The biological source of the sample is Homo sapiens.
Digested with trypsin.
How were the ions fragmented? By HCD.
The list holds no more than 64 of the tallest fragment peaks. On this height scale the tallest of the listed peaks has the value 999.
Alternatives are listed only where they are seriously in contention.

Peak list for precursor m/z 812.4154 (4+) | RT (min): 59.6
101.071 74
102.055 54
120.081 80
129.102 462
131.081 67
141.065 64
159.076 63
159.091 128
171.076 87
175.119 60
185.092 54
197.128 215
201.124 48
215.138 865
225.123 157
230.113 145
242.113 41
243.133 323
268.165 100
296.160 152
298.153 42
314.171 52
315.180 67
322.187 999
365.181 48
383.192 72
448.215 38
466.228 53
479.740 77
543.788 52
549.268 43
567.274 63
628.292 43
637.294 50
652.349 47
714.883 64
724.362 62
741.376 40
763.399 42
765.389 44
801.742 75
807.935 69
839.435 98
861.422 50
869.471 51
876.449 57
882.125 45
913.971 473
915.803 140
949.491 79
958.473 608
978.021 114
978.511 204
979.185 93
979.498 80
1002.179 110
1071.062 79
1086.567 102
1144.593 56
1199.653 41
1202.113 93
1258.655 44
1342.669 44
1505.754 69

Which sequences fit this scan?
{"ELASTTQIDFWKPDSVTQIKPHSTVDFR": 0.99}

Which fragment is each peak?
101.071 is immonium Q, 102.055 is a1, 120.081 is immonium F, 131.081 is int AS-CO, 141.065 is int AS-H2O, 159.076 is int AS, 159.091 is immonium W, 175.119 is y1, 201.124 is int VT, 215.138 is a2, 225.123 is b2-H2O, 230.113 is int TQ, 243.133 is b2, 296.160 is b3-H2O, 314.171 is b3, 315.180 is int WK, 322.187 is y2, 383.192 is b4-H2O, 479.740 is y8^2, 543.788 is y9^2, 628.292 is int PDSVTQ, 637.294 is int PHSTVD, 652.349 is y17^3, 714.883 is y12^2, 724.362 is y6, 763.399 is y19^3, 801.742 is y20^3, 807.935 is y14^2, 839.435 is y21^3, 861.422 is y7, 882.125 is y22^3, 913.971 is y16^2, 915.803 is y23^3, 949.491 is y24^3, 958.473 is y8, 978.021 is y17^2, 1002.179 is y26^3, 1071.062 is y18^2, 1086.567 is y9, 1144.593 is y19^2, 1199.653 is y10, 1202.113 is y20^2, 1258.655 is y21^2

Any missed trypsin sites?
No, none.